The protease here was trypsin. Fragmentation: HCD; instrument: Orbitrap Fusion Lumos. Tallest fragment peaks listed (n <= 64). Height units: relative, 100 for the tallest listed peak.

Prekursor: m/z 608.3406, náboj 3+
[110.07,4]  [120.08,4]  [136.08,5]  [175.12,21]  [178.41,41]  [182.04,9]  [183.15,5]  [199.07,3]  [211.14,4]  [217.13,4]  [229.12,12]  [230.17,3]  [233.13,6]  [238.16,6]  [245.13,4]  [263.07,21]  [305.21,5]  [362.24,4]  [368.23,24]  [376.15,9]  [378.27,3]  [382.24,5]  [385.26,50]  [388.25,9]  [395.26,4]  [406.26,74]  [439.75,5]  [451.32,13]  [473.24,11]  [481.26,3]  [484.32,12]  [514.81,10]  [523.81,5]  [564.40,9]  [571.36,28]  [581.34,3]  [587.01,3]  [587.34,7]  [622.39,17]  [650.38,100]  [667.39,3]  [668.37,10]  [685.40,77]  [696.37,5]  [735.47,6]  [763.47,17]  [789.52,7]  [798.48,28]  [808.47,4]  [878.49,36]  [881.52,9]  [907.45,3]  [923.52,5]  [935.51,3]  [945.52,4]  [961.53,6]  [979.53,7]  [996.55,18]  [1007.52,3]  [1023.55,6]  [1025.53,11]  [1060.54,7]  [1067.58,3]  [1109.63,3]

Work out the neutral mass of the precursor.
1822.000 Da [(m/z − 1.00728) × 3].

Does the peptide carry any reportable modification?
Yes. Modification entry: a TMTpro tag on the N-terminus and oxidation on M6.

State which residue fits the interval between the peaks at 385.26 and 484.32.
The separation is 99.06, consistent with valine (V) at residue mass 99.07.

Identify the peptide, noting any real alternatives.
[+304.2071]-TPFIDM[+15.9949]INSVPLR (99%)

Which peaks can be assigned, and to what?
120.08: F immonium
175.12: y_1
183.15: PL-28 internal
211.14: PL internal
217.13: PF-28 internal
229.12: ID internal
245.13: PF internal
263.07: DM[+15.9949] internal
305.21: cleaved tag
368.23: y_3-17
376.15: IDM[+15.9949] internal
378.27: a_1
385.26: y_3
406.26: b_1
473.24: PFID internal
484.32: y_4
571.36: y_5
587.01: p-64^3+
622.39: a_3
650.38: b_3
667.39: y_6-18
668.37: y_6-17
685.40: y_6
735.47: a_4
763.47: b_4
798.48: y_7
878.49: b_5
881.52: y_8-64
945.52: y_8
961.53: b_6-64
996.55: y_9-64
1007.52: b_6-18
1025.53: b_6
1060.54: y_9
1109.63: y_10-64

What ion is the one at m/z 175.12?
m/z 175.12 is identified as y_1, representing the last residue (R), charge 1+.

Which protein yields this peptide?
Non-lysosomal glucosylceramidase (GBA2, Q9HCG7), residues 135 to 147.

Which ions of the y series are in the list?
y1, y3, y4, y5, y6, y7, y8 and y9.

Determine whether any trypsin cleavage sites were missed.
No, none.